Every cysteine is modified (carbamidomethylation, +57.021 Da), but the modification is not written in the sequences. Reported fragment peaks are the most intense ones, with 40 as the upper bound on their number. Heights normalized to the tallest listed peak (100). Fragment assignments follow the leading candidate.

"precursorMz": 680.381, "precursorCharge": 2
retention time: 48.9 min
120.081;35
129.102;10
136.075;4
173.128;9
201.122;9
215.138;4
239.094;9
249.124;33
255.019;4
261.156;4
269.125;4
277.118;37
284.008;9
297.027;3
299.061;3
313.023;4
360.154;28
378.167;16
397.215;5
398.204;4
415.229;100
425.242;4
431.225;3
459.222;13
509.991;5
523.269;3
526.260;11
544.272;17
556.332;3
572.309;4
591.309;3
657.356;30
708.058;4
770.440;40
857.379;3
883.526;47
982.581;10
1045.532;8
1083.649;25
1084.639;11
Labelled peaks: 261.16 y2, 415.23 y4, 544.27 y5, 657.36 y6, 770.44 y7, 883.53 y8, 1083.65 y10, 277.12 b2, 378.17 b3, 129.10 y1-H2O, 398.20 y4-NH3, 526.26 y5-H2O, 360.15 b3-H2O, 459.22 b4-H2O, 572.31 b5-H2O, 249.12 a2, 173.13 int TV-CO, 201.12 int TV, 269.13 int PGN, 120.08 immonium F
Best match: FETVLLLEPGNK [99%]
Mods: none; From protein: RNA polymerase II-associated protein 3 (RPAP3, Q9H6T3); Position in protein: 373-384; Species: Homo sapiens; Measured neutral mass: 1358.747 Da

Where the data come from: This one is from Homo sapiens. Ions fragmented via HCD.